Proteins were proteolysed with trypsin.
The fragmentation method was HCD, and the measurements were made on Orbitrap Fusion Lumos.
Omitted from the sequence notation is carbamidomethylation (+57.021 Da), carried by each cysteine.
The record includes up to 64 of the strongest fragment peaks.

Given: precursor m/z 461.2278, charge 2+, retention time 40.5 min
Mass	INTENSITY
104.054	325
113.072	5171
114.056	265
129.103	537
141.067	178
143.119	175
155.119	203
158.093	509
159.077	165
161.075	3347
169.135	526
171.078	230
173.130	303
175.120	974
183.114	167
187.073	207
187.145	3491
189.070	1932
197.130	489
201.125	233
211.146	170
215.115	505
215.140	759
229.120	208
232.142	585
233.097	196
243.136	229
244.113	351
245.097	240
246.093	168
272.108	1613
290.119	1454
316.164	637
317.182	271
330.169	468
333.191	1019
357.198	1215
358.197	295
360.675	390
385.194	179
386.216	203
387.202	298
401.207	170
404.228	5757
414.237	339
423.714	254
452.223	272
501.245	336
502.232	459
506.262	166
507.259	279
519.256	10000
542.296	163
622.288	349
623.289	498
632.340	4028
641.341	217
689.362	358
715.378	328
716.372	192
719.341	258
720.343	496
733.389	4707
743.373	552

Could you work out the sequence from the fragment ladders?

Since the precursor at m/z 461.2278 has charge 2+, its neutral mass is 920.441 Da.

The y ladder begins at 19.018 (water plus a proton) and is read from the C-terminus:
y1 175.120: +156.102 = R
y2 232.142: +57.022 = G
y3 333.191: +101.049 = T
y4 404.228: +71.037 = A
y5 519.256: +115.028 = D
y6 632.340: +113.084 = L/I
y7 733.389: +101.049 = T
End of the y ladder to MH+: 188.06 = possibly G + M

The b ladder begins at 1.007 (a proton) and is read from the N-terminus:
b2 189.070: +188.063 = possibly G + M, or S + T
b3 290.119: +101.049 = T

Sequence with mass gaps: [188.063 Da]TLDATGR. Read L as L or I.

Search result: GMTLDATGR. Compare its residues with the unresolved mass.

188.063 = GM (calculated 188.062)
The peptide's calculated mass is 920.439 Da.

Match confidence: 0.99
Peak labels:
175.12 → y1
232.14 → y2
333.19 → y3
404.23 → y4
519.26 → y5
632.34 → y6
733.39 → y7
189.07 → b2
290.12 → b3
158.09 → y1-NH3
215.12 → y2-NH3
316.16 → y3-NH3
386.22 → y4-H2O
387.20 → y4-NH3
501.25 → y5-H2O
502.23 → y5-NH3
715.38 → y7-H2O
358.20 → y7-H2O²⁺
423.71 → y8-H2O²⁺
272.11 → b3-H2O
385.19 → b4-H2O
161.08 → a2
452.22 → precursor-H2O²⁺
141.07 → internal-TG-H2O
159.08 → internal-TG
187.07 → internal-DA
187.15 → internal-TL-CO
197.13 → internal-TL-H2O
201.13 → internal-LD-CO
215.14 → internal-TL
229.12 → internal-LD
233.10 → internal-MT
330.17 → internal-TLD
401.21 → internal-TLDA
104.05 → Imm-M